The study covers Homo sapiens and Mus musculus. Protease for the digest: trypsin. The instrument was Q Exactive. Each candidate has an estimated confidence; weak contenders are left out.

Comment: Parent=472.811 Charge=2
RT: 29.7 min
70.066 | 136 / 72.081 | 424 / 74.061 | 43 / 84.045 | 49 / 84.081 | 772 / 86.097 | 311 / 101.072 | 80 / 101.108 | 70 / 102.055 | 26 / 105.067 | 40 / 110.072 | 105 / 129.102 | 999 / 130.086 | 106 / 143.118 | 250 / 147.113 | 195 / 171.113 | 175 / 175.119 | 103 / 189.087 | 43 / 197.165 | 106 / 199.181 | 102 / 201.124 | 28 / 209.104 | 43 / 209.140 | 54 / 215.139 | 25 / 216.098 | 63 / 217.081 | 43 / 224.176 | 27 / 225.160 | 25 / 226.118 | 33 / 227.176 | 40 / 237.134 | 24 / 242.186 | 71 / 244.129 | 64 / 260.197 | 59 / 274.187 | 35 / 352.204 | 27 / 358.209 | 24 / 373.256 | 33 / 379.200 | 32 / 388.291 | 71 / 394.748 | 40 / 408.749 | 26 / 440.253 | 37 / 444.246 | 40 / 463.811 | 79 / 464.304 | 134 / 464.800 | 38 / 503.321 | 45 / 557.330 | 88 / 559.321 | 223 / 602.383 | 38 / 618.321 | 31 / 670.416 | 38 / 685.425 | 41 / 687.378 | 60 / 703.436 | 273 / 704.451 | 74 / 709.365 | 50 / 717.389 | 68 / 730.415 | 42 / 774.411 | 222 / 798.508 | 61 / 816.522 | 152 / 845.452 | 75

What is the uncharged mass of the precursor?
943.607 Da, where the mass equals 2 times (m/z − 1.00728).

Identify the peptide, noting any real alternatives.
  KLTVDKLK [99%]

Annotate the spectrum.
72.081 is imm(V), 74.061 is imm(T), 84.081 is imm(K-NH3), 86.097 is imm(L/I), 101.108 is a1, 129.102 is y1-H2O, 130.086 is y1-NH3, 147.113 is y1, 224.176 is b2-H2O, 225.160 is b2-NH3, 242.186 is b2, 260.197 is y2, 388.291 is y3, 444.246 is internal TVDK, 503.321 is y4, 557.330 is b5, 602.383 is y5, 685.425 is b6, 703.436 is y6, 798.508 is b7, 816.522 is y7

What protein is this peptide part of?
Activating signal cointegrator 1 complex subunit 3 (ASCC3, Q8N3C0, Homo sapiens), residues 1145 to 1152.